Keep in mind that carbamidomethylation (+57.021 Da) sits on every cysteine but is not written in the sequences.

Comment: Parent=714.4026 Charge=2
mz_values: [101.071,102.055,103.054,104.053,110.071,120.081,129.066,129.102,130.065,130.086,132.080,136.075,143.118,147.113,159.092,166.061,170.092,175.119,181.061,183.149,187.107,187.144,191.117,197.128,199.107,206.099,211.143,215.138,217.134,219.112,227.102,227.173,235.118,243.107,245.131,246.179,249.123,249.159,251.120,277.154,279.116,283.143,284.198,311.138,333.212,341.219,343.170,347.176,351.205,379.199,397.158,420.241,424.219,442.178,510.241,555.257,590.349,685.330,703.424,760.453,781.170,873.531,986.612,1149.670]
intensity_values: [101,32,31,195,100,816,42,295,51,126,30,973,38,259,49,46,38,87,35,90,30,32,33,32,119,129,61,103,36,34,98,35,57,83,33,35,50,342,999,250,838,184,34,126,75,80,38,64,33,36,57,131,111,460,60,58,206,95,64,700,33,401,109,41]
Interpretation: MFYLIGLGLSSVK
Confidence in the match: 0.99
Alternative assignments: n/a
Calculated monoisotopic mass: 1426.7894 Da
Precursor mass error: +0.9 ppm
Intensity explained: 78%
From protein: diphthine methyl ester synthase (DASC09_058150, A0AAV5QVC9)
Protein positions: 1-13
Observed mass: 1426.791 Da
Peak identities:
m/z 104.053: Imm-M
m/z 120.081: Imm-F
m/z 129.102: y1-H2O
m/z 130.086: y1-NH3
m/z 136.075: Imm-Y
m/z 147.113: y1
m/z 187.107: SV internal
m/z 227.173: LI internal
m/z 246.179: y2
m/z 249.159: YL-CO internal
m/z 251.120: a2
m/z 277.154: YL internal
m/z 279.116: b2
m/z 283.143: FY-CO internal
m/z 311.138: FY internal
m/z 333.212: y3
m/z 420.241: y4
m/z 424.219: FYL internal
m/z 442.178: b3
m/z 555.257: b4
m/z 590.349: y6
m/z 703.424: y7
m/z 760.453: y8
m/z 873.531: y9
m/z 986.612: y10
m/z 1149.670: y11

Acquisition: The sample under study is from Saccharomycopsis capsularis. Cleaved with trypsin. The instrument was Q Exactive. Processing: isotope clusters collapsed and converted to charge 1; other peaks left as measured.